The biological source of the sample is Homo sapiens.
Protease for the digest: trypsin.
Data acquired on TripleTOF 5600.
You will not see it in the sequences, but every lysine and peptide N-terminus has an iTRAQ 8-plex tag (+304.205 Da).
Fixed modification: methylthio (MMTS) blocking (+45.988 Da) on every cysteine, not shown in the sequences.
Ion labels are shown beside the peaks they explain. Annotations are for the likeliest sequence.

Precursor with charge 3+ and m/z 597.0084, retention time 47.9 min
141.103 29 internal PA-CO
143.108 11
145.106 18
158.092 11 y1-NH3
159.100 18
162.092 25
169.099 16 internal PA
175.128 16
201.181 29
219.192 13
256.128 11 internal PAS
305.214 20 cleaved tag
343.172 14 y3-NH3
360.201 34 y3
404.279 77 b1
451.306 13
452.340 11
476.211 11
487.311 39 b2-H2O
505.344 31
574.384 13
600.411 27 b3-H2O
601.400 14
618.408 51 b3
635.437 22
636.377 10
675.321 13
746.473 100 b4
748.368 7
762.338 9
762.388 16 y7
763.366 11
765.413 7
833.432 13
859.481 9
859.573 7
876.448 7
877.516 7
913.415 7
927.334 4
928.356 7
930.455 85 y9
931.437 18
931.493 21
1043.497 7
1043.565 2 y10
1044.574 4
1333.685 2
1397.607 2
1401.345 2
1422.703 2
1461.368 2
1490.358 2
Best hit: VTLQIPASSLDANR, 0.90
Mods: only the fixed ones; Chemical formula: C70[13C]7H133N22[15N]O25; Share of listed intensity explained: 56%; Bonds covered: 6 of 13; Protein: Kinesin-like protein KIF13B (KIF13B, Q9NQT8); Neutral mass: 1788.003 Da; Order not shown by the fragments: T2-L3, P6-A7, S8-D11, A12-R14